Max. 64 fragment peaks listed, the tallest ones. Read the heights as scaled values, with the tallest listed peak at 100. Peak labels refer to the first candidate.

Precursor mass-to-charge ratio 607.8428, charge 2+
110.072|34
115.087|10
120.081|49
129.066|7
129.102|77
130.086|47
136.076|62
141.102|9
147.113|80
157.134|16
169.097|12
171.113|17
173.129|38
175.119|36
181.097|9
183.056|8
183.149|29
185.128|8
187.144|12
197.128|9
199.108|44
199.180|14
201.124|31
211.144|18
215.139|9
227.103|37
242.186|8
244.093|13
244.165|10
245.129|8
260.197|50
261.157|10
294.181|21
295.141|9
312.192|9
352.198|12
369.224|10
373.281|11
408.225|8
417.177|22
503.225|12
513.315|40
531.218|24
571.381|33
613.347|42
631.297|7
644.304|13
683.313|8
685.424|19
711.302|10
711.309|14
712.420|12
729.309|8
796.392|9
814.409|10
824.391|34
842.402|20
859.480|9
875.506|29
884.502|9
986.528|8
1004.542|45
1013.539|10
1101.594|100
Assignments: 147.113 = y1, 260.197 = y2, 373.281 = y3, 571.381 = y5, 685.424 = y6, 875.506 = y7, 1004.542 = y8, 1101.594 = y9, 211.144 = b2, 644.304 = b5, 842.402 = b7, 129.102 = y1-H2O, 130.086 = y1-NH3, 242.186 = y2-H2O, 986.528 = y8-H2O, 824.391 = b7-H2O, 183.149 = a2, 312.192 = a3, 814.409 = a7, 417.177 = PEW[Trp->Kynurenin] internal, 503.225 = W[Trp->Kynurenin]NPT internal, 531.218 = PEW[Trp->Kynurenin]N internal
Candidates, best first:
* LPEW[Trp->Kynurenin]NPTILK, probability 90%
Monoisotopic mass: 1213.6707 Da
Explained intensity: 48%
Bond coverage: 8 of 9
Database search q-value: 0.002
Precursor neutral mass: 1213.671 Da
Order not fixed by the main ion series: P6-T7

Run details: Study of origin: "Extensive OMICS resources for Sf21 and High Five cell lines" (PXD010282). Organisms in this study: Spodoptera frugiperda and Trichoplusia ni. Recorded for this sample: strain: Sf21; material: cells; extract: tryptic peptides, high pH reversed-phase prefractionated; method: MaxQuant Andromeda peak list, HCD FTMS. Digested with trypsin. Peaks come from MaxQuant's processed lists, in which most multiply charged fragments are given as 1+.